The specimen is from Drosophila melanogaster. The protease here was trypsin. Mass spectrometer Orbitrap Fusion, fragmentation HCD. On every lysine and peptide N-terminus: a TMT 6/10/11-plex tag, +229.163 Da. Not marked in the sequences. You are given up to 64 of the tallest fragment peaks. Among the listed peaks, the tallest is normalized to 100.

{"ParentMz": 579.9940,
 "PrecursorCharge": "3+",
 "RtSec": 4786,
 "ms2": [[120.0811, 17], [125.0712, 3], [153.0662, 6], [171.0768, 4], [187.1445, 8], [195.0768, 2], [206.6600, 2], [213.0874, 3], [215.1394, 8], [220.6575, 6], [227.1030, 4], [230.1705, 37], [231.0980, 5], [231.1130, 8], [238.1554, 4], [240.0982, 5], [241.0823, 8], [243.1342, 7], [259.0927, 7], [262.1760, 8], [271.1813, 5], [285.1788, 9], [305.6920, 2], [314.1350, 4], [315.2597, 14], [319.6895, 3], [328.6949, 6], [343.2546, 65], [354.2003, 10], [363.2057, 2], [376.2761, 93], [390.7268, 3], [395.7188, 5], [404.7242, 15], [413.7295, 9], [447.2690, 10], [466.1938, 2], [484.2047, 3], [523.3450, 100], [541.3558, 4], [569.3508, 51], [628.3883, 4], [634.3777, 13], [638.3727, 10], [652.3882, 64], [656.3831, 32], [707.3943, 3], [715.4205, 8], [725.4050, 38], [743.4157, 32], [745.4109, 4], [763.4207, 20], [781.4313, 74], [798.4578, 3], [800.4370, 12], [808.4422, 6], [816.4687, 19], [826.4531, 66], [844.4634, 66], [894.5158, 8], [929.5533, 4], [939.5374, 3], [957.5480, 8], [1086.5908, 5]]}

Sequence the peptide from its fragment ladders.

For the precursor at m/z 579.9940 in charge state 3+, the neutral mass is 1736.960 Da.

Reading the y ions from the C-terminus, with water plus a proton (19.018) as the start:
y1 376.2761: +357.2583 = K(+229.16)
y2 523.3450: +147.0689 = F
y3 652.3882: +129.0432 = E
y4 781.4313: +129.0431 = E
y5 894.5158: +113.0845 = L/I
Interval from the last y ion to the full peptide (MH+): 843.45 = an unresolved gap

b series read N-terminus first; origin at a proton (1.007):
b1 343.2546: +342.2473 = L/I with the terminal +229.16
b3 569.3508: +226.0962 = a gap that fits E + P (order open)
b4 656.3831: +87.0323 = S
b5 743.4157: +87.0326 = S
b6 844.4634: +101.0477 = T
b7 957.5480: +113.0846 = L/I
b8 1086.5908: +129.0428 = E
How far from the last b ion to MH+ minus water? 633.37 = an unresolved gap

Partial sequence: L[226.0962 Da]SSTLEEFK. Mass does not tell L from I, so L stands for either.

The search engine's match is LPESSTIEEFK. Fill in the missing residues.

The gap of 226.0962 is PE, calculated 226.095.
The peptide's calculated mass is 1736.960 Da.

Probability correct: 99%
Annotation: 376.2761: y1+ | 523.3450: y2+ | 262.1760: y2++ | 652.3882: y3+ | 781.4313: y4+ | 894.5158: y5+ | 343.2546: b1+ | 569.3508: b3+ | 656.3831: b4+ | 743.4157: b5+ | 844.4634: b6+ | 957.5480: b7+ | 1086.5908: b8+ | 634.3777: y3-H2O+ | 763.4207: y4-H2O+ | 638.3727: b4-H2O+ | 725.4050: b5-H2O+ | 826.4531: b6-H2O+ | 939.5374: b7-H2O+ | 315.2597: a1+ | 541.3558: a3+ | 628.3883: a4+ | 715.4205: a5+ | 816.4687: a6+ | 929.5533: a7+ | 187.1445: internal TI-CO | 215.1394: internal TI | 227.1030: internal PE | 231.0980: internal EE-CO | 241.0823: internal EE-H2O | 243.1342: internal IE | 259.0927: internal EE | 314.1350: internal PES | 120.0811: immonium F | 230.1705: intact tag